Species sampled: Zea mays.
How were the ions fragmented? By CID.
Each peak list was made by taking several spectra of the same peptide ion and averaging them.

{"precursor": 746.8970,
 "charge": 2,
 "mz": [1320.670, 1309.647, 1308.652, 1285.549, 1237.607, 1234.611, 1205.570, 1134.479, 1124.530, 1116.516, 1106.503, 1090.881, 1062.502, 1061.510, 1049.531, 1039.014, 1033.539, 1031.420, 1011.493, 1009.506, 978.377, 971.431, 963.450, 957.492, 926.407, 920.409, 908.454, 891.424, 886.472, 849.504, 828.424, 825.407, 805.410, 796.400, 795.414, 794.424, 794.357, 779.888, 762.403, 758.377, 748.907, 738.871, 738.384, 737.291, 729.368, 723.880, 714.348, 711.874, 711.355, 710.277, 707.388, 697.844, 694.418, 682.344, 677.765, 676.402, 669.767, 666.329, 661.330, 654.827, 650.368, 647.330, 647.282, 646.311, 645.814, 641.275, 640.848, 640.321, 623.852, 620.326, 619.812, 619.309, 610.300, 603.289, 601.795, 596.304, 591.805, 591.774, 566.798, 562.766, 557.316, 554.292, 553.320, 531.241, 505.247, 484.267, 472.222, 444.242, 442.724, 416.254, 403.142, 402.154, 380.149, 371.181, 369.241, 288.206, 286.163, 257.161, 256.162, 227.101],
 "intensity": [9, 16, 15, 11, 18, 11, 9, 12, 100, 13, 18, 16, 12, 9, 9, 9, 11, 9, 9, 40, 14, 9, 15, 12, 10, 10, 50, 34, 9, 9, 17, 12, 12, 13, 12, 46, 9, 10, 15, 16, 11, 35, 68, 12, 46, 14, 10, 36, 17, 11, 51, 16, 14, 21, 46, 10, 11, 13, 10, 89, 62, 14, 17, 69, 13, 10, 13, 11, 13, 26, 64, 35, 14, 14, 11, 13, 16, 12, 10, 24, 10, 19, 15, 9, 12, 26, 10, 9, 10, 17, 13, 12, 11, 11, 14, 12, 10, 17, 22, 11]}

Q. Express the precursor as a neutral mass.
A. The value is 1491.779 Da, the product of (m/z − 1.00728) and 2.

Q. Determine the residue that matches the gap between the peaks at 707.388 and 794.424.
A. Gap 87.036: serine (S), residue mass 87.032.

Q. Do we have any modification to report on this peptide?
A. No, none.

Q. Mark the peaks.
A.
288.21: y2
416.25: y3
553.32: y4
650.37: y5
707.39: y6
794.42: y7
908.45: y8
1009.51: y9
505.25: y9(2+)
1124.53: y10
562.77: y10(2+)
1237.61: y11
619.31: y11(2+)
1308.65: y12
654.83: y12(2+)
711.36: y13(2+)
256.16: b3
369.24: b4
484.27: b5
1205.57: b12
603.29: b12(2+)
891.42: y8-NH3
1106.50: y10-H2O
610.30: y11-H2O(2+)
645.81: y12-H2O(2+)
646.31: y12-NH3(2+)
682.34: b7-NH3
825.41: b9-H2O
738.38: p-NH3(2+)
795.41: y7+i
1309.65: y12+i

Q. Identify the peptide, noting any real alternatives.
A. ALALDTNSGPHQIR - 0.99